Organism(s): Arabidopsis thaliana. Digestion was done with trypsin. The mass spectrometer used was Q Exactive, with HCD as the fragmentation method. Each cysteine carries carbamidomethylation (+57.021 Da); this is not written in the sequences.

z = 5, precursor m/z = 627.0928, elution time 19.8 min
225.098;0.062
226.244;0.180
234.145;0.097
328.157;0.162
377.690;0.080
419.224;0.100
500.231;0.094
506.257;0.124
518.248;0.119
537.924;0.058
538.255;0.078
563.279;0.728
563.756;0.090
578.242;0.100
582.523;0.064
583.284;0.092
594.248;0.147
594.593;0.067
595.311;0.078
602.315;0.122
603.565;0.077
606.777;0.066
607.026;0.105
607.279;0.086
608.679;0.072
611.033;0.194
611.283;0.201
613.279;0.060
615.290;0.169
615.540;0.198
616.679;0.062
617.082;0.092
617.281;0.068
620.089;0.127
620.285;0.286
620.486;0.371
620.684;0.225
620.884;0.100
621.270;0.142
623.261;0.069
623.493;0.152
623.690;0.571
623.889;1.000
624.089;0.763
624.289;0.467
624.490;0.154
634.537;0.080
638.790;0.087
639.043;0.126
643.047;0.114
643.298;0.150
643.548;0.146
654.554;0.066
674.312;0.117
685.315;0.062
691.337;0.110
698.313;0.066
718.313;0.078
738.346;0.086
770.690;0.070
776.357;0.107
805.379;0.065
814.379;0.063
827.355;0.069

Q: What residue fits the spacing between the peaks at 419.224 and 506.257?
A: Observed 87.033, residue mass 87.032, matched to serine (S).

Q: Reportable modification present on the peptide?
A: None to report.

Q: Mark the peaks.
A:
234.15 → y2
419.22 → y4
506.26 → y5
563.28 → y6
691.34 → y7
805.38 → y8
225.10 → b2
518.25 → b5
328.16 → b6^2
377.69 → b7^2
563.76 → b10^2
621.27 → b11^2
685.32 → b12^2
500.23 → b13^3
537.92 → b14^3
738.35 → b19^3
776.36 → b20^3
814.38 → b21^3
674.31 → y7-NH3
623.49 → parent-H2O^5
623.69 → parent-NH3^5
538.26 → b14^3 M+1
623.89 → parent-NH3^5 M+1
624.09 → parent-NH3^5 M+2
624.29 → parent-NH3^5 M+3

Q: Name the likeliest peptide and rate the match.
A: HSVGHHVNEEDKELSKQEENNQGSGQSK [0.99]

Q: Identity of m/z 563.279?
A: mz=563.279; ion=y6; description=the last 6 residues (GSGQSK), charge 1+

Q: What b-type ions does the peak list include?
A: b2, b5, b6, b7, b10, b11, b12, b13, b14, b19, b20 and b21.

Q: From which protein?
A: (thale cress) hypothetical protein (AT9943_LOCUS20782, A0A7G2FCA0), residues 666 to 693 (other genes whose proteins hold it: 2).

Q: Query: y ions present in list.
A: y2, y4, y5, y6, y7 and y8.